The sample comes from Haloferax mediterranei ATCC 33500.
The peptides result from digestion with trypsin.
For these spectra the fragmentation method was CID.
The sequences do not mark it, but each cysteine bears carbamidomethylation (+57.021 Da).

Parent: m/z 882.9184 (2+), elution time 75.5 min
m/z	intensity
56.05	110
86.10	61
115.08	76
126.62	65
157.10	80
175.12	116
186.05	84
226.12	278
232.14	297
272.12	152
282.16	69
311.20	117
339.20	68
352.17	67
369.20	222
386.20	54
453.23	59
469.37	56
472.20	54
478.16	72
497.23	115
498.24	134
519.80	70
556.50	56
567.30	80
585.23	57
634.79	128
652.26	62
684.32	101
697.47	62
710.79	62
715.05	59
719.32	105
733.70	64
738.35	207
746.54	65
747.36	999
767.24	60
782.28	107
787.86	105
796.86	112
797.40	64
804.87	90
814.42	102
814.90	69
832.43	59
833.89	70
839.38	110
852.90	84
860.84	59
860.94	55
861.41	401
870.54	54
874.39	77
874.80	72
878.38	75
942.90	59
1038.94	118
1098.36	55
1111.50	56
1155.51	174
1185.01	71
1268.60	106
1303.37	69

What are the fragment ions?
175.12 [y1+], 232.14 [y2+], 369.20 [y3+], 498.24 [y4+], 684.32 [y5+], 797.40 [y6+], 1155.51 [y9+], 1268.60 [y10+], 634.79 [y10++], 747.36 [y12++], 804.87 [y13++], 157.10 [b1+], 272.12 [b2+], 497.23 [b4+], 352.17 [y3-NH3+], 738.35 [y12-H2O++], 874.39 [precursor-NH3++], 226.12 [PQ internal], 472.20 [INED internal], 86.10 [imm. L/I]

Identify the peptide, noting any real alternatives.
(carb)-LDPQINEDIWEHGR (confidence 85%)

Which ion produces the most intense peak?
The ion at m/z 747.36 is y12++, corresponding to the last 12 residues (PQINEDIWEHGR), charge 2+.